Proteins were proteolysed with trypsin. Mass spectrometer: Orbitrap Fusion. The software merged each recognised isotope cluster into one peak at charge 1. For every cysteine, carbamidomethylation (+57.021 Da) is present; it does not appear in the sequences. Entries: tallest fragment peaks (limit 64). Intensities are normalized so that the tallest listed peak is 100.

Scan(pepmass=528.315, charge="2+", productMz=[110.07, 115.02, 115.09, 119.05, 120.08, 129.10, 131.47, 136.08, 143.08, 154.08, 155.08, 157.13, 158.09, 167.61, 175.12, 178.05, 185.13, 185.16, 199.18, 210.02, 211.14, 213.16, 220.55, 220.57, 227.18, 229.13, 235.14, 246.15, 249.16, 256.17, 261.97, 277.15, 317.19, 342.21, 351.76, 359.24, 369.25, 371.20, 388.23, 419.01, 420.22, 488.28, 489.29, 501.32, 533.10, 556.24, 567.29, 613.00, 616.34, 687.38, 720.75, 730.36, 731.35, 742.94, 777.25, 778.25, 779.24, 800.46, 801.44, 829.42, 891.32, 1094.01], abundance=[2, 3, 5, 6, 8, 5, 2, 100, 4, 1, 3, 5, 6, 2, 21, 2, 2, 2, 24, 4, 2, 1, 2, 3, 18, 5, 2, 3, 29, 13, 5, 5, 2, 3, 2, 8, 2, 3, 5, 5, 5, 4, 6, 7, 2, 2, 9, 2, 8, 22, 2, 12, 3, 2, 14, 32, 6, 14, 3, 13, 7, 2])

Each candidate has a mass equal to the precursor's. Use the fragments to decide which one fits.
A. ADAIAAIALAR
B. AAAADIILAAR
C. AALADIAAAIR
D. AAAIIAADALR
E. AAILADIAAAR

E, that is, AAILADIAAAR. Matched ions (b and y): 3 for A, 4 for B, 6 for C, 4 for D and 11 for E.

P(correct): 99%
Annotation: 115.09 (a(2)), 143.08 (b(2)), 158.09 (y(1)-NH3), 175.12 (y(1)), 229.13 (y(2)-NH3), 246.15 (y(2)), 256.17 (b(3)), 317.19 (y(3)), 369.25 (b(4)), 371.20 (y(4)-NH3), 388.23 (y(4)), 501.32 (y(5)), 616.34 (y(6)), 687.38 (y(7)), 800.46 (y(8))